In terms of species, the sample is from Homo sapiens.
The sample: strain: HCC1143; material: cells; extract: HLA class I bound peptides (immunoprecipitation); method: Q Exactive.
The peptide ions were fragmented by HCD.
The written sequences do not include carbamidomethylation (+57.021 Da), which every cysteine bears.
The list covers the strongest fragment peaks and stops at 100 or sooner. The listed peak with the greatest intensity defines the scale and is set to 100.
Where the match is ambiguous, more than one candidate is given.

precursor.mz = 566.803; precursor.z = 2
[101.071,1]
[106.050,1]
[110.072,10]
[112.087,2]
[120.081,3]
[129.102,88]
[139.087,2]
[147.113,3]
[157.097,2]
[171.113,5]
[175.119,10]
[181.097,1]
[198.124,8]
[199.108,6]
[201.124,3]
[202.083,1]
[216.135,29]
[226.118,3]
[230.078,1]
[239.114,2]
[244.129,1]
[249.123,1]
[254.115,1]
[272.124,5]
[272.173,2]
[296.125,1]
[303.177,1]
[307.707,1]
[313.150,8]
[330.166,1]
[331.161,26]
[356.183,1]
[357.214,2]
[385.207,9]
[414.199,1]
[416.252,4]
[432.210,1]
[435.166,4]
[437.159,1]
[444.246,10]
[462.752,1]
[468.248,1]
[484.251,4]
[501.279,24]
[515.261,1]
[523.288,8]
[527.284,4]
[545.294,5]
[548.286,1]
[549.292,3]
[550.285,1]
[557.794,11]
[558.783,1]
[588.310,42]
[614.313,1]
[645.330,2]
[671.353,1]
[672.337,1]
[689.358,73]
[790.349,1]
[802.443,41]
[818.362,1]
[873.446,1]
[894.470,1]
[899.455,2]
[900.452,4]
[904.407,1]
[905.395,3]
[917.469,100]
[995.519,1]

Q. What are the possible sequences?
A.
#1 SKDLTSPTQR - 0.99

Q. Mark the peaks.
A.
- 175.119: y1
- 303.177: y2
- 501.279: y4
- 588.310: y5
- 689.358: y6
- 802.443: y7
- 917.469: y8
- 523.288: y9^2
- 216.135: b2
- 331.161: b3
- 444.246: b4
- 545.294: b5
- 484.251: y4-NH3
- 671.353: y6-H2O
- 672.337: y6-NH3
- 899.455: y8-H2O
- 198.124: b2-H2O
- 199.108: b2-NH3
- 313.150: b3-H2O
- 527.284: b5-H2O
- 614.313: b6-H2O
- 416.252: a4
- 557.794: parent-H2O^2
- 244.129: internal-KD
- 330.166: internal-DLT
- 357.214: internal-KDL
- 414.199: internal-SPTQ
- 101.071: imm(Q)
- 112.087: imm(R-NH3)

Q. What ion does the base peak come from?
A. The annotation at m/z 917.469 is y8, which stands for the last 8 residues (DLTSPTQR), charge 1+.